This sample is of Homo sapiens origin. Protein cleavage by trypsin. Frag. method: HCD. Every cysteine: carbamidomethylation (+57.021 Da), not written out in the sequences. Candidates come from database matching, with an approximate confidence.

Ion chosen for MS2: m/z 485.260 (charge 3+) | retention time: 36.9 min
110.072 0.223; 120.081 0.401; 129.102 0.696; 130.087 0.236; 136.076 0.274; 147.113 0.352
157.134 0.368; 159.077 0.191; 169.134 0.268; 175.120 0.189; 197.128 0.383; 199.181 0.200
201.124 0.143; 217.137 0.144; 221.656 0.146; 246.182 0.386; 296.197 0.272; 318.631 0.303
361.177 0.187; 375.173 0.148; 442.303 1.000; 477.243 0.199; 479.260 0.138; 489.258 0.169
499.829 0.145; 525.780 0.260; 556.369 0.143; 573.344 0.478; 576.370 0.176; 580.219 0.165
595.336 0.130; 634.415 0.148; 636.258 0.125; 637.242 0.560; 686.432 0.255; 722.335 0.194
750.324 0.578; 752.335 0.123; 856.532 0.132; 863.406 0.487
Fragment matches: immonium H 110.072; y(1)-18 129.102; y(1)-17 130.087; y(1) 147.113; int. PV-28 169.134; int. PV 197.128; y(4)^2+ 221.656; y(2) 246.182; int. PVV 296.197; b(6)-18^2+ 318.631; b(7)-18^2+ 375.173; y(4) 442.303; precursor-17^3+ 479.260; y(5) 573.344; b(5)-17 580.219; b(6)-18 636.258; b(6)-17 637.242; y(6) 686.432; b(7)-17 750.324; y(8) 856.532; b(8)-17 863.406
Rank 1: QAMHEGLLMPVVK isolated at M+1 (moderate, 70%); else Q[Deamidated]AMHEGLLMPVVK (very low, 20%)
The 1 Da shift has two readings: isotope or deamidation.
Source protein: DNA polymerase delta catalytic subunit (POLD1, P28340)